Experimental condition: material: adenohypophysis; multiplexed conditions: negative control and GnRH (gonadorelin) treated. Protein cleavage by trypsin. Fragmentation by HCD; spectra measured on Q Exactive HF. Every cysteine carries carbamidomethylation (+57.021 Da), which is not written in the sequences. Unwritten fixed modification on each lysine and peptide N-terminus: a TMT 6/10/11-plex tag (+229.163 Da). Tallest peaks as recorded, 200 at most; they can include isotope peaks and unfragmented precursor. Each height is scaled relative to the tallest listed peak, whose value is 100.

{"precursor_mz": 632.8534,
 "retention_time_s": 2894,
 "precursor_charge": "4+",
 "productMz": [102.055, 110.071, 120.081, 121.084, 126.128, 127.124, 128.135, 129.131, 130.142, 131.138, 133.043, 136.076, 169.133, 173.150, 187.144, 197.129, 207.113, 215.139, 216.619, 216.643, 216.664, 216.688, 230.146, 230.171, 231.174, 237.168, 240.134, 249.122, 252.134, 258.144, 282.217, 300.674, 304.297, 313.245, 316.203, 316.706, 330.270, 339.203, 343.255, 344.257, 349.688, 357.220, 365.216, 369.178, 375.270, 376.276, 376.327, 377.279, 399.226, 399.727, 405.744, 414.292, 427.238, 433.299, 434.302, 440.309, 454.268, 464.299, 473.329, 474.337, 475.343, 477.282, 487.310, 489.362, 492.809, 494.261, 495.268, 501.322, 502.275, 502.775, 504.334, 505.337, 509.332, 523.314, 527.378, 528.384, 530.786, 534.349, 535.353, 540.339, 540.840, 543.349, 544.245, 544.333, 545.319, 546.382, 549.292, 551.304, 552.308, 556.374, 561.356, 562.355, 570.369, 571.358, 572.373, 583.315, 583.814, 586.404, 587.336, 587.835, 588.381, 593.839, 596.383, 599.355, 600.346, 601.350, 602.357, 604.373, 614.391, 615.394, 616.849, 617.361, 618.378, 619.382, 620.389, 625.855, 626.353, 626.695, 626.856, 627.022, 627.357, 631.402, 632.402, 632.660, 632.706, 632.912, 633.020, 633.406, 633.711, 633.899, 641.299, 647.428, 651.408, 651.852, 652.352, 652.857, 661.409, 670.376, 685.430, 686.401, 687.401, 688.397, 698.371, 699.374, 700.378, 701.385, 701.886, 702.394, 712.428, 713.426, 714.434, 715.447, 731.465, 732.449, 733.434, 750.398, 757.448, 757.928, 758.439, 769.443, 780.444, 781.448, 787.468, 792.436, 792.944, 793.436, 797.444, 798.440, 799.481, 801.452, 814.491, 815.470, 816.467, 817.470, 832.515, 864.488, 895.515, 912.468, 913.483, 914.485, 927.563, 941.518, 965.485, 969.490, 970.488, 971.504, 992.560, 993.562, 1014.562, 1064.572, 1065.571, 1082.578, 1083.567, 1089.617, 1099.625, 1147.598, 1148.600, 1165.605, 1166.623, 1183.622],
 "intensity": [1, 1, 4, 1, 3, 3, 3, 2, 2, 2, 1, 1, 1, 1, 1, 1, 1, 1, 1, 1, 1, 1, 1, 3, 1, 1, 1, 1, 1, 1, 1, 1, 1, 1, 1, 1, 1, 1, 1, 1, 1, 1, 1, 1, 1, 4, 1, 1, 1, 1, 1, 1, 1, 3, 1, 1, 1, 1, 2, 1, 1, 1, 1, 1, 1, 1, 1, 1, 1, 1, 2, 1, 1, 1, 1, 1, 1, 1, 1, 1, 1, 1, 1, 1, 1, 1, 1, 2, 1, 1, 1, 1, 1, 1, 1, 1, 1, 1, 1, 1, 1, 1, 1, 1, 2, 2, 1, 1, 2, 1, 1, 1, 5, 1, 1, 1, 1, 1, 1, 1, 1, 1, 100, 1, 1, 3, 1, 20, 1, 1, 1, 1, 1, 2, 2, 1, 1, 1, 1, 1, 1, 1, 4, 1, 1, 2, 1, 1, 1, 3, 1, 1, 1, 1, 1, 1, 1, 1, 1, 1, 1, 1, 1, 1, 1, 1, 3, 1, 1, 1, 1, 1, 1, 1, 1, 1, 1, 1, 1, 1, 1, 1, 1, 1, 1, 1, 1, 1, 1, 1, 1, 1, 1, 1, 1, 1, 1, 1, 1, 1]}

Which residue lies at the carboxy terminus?
Lysine, i.e. K.

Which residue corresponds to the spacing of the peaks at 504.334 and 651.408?
Here the gap is 147.074, a match for phenylalanine (F) with its residue mass of 147.068.

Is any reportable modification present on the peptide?
Nope.

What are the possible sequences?
1) DKGEDGLEVLSFEFQK, 99%

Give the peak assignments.
102.055 Imm-E | 120.081 Imm-F | 121.084 Imm-F M+1 | 126.128 reporter | 127.124 reporter | 128.135 reporter | 129.131 reporter | 130.142 reporter | 131.138 reporter | 230.171 intact tag | 231.174 intact tag M+1 | 376.276 y1 | 377.279 y1 M+1 | 399.226 int GLEV | 487.310 y2-NH3 | 502.275 b5++ | 502.775 b5++ M+1 | 504.334 y2 | 505.337 y2 M+1 | 530.786 b6++ | 544.333 int KGE | 587.336 b7++ | 587.835 b7++ M+1 | 651.408 y3 | 651.852 b8++ | 652.352 b8++ M+1 | 652.857 b8++ M+2 | 685.430 b2-NH3 | 701.385 b9++ | 701.886 b9++ M+1 | 702.394 b9++ M+2 | 757.928 b10++ | 780.444 y4 | 781.448 y4 M+1 | 792.436 b11-H2O++ | 792.944 b11-H2O++ M+1 | 801.452 b11++ | 1014.562 y6

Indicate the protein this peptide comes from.
Endoplasmic reticulum transmembrane helix translocase (Atp13a1, A6KAB6), residues 155 to 170.